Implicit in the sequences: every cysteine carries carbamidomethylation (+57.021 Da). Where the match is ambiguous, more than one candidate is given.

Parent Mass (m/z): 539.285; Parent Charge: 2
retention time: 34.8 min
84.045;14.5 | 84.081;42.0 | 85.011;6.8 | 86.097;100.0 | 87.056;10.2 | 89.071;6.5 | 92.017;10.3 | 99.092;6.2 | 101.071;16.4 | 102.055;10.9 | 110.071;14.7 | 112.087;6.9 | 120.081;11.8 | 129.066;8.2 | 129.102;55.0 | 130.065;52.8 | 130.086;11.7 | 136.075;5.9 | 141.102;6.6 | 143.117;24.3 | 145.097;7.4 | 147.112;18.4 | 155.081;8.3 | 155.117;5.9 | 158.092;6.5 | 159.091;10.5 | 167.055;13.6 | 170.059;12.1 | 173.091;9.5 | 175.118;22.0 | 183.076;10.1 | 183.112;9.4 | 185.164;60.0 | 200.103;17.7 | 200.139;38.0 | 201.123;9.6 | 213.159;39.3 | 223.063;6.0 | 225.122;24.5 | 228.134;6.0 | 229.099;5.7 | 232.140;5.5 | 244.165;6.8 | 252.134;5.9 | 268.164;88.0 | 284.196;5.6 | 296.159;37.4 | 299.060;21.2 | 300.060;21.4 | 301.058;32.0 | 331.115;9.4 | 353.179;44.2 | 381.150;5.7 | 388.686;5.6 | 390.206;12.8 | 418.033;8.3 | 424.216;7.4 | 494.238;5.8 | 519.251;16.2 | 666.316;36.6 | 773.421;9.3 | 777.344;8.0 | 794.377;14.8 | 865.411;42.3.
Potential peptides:
1. VLAQFESAGR, probability 0.99
Modifications: none | Monoisotopic mass: 1076.5615 Da | Explained intensity: 36% | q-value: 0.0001 | Source protein: Glucose-6-phosphate isomerase (NITMOv2_0275, A0A0K2G769) | Location: 390-399 | Organism: Nitrospira moscoviensis | Stretches of unproven order: V1-L2, S7-A8
Fragment ions: 84.05 -> E-H2O immonium, 86.10 -> L/I immonium, 101.07 -> Q immonium, 102.06 -> E immonium, 112.09 -> R-NH3 immonium, 120.08 -> F immonium, 158.09 -> y1-NH3, 175.12 -> y1, 185.16 -> a2, 213.16 -> b2, 232.14 -> y2, 284.20 -> b3, 388.69 -> y7-H2O²⁺, 390.21 -> y4, 519.25 -> y5, 666.32 -> y6, 777.34 -> y7-NH3, 794.38 -> y7, 865.41 -> y8

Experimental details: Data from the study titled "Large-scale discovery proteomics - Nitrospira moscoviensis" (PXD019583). The sample was obtained from Nitrospira moscoviensis. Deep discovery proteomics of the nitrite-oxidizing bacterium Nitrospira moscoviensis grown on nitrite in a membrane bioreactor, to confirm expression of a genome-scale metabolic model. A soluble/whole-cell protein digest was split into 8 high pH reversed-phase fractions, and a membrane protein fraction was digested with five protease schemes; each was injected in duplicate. Sample details: run type: fraction series; strain: M-1; genome: NZ_CP011801.1; material: cells; medium: NOB mineral salts medium with nitrite; setting: membrane bioreactor, steady state; extract: soluble protein fraction, high pH reversed-phase fractionated; fraction: high pH fraction 4. Cleaved with trypsin. Instrument of acquisition: Q Exactive.